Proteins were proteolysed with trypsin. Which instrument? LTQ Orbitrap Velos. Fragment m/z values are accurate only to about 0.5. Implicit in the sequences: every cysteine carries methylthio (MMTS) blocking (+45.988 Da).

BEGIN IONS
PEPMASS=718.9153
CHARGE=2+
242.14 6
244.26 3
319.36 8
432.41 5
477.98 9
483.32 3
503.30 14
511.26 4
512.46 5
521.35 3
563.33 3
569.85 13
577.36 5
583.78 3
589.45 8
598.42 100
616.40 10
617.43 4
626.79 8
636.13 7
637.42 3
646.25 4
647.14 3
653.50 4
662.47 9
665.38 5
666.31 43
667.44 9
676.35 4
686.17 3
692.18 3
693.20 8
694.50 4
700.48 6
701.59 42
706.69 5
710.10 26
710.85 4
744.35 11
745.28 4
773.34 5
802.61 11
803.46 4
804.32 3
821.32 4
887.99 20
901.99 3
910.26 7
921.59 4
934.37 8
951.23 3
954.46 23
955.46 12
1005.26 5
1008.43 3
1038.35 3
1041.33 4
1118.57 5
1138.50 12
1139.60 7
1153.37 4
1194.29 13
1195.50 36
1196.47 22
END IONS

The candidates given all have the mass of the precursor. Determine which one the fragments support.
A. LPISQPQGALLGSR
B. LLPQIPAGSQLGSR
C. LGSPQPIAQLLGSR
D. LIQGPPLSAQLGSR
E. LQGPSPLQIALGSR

Which one? E, LQGPSPLQIALGSR.

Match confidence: 0.99
Explained peaks: y5 = 503.30, y6 = 616.40, y7 = 744.35, y9 = 954.46, y9 2+ = 477.98, y10 2+ = 521.35, y11 = 1138.50, y11 2+ = 569.85, y12 = 1195.50, y12 2+ = 598.42, y13 2+ = 662.47, b2 = 242.14, b5 = 483.32, b7 = 693.20, b8 = 821.32, b9 = 934.37, b11 = 1118.57, b6-NH3 = 563.33, b7-NH3 = 676.35, prec-H2O 2+ = 710.10, y6 isotope = 617.43, y7 isotope = 745.28, y9 isotope = 955.46, y11 isotope = 1139.60, y12 isotope = 1196.47